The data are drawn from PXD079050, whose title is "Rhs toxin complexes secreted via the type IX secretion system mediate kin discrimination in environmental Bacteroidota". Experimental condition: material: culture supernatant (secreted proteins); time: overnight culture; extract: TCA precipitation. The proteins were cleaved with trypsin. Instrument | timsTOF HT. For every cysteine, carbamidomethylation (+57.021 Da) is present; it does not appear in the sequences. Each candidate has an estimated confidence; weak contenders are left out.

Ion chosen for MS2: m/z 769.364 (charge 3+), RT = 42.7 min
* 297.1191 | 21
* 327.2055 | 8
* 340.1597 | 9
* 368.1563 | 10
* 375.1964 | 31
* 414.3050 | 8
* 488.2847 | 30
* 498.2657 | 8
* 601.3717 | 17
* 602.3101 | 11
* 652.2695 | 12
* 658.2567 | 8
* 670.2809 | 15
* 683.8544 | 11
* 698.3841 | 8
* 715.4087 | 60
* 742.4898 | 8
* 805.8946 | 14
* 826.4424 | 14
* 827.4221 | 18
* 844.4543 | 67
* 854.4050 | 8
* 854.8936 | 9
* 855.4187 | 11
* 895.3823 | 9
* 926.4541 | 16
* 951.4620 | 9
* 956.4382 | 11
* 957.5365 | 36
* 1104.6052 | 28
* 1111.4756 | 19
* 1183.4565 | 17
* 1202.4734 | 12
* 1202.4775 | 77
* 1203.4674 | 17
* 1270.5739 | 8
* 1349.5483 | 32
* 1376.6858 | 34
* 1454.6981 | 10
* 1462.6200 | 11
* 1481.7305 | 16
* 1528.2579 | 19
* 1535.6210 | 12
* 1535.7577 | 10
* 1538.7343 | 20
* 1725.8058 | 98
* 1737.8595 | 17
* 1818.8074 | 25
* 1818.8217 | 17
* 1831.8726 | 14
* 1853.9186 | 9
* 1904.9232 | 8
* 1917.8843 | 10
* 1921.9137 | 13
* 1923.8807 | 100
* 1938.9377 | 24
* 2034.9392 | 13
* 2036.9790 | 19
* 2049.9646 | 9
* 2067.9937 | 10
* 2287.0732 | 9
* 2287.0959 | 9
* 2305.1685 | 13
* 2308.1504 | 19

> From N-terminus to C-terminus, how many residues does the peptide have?
Peptide length = 20 residues.

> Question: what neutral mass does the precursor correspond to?
Subtract 1.00728 from the m/z and multiply the result by 3: 2305.070 Da.

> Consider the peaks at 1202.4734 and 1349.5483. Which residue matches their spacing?
The step is 147.0749; phenylalanine (F) has residue mass 147.0684 and matches it.

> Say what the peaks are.
375.1964 [y3 +NNK]; 488.2847 [y4 +I]; 601.3717 [y5 +L]; 715.4087 [y6 +N]; 844.4543 [y7 +E]; 957.5365 [y8 +L]; 1104.6052 [y9 +F]; 1737.8595 [y14]; 926.4541 [y15++ +N]; 1938.9377 [y16 +S]; 297.1191 [b3 +[Gln->pyro-Glu]-QQG]; 368.1563 [b4 +A]; 670.2809 [b7 +SNT]; 1202.4734 [b11]; 1349.5483 [b12 +F]; 1462.6200 [b13 +L]; 1818.8074 [b16 +ENL]; 698.3841 [y6-NH3]; 826.4424 [y7-H2O]; 827.4221 [y7-NH3]; 1921.9137 [y16-NH3]; 2049.9646 [y18-NH3]; 652.2695 [b7-H2O]; 895.3823 [b9-H2O]; 340.1597 [a4]; 1203.4674 [b11 isotope]

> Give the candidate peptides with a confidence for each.
[Gln->pyro-Glu]-QQGASNTDKCEFLENLINNK [confident]

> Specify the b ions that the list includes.
b3, b4, b7, b11, b12, b13 and b16.

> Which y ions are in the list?
y3, y4, y5, y6, y7, y8, y9, y14, y15 and y16.

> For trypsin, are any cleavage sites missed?
After K9; 1 in total.

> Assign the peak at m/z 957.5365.
m/z 957.5365, ion y8, the last 8 residues (LENLINNK), charge 1+.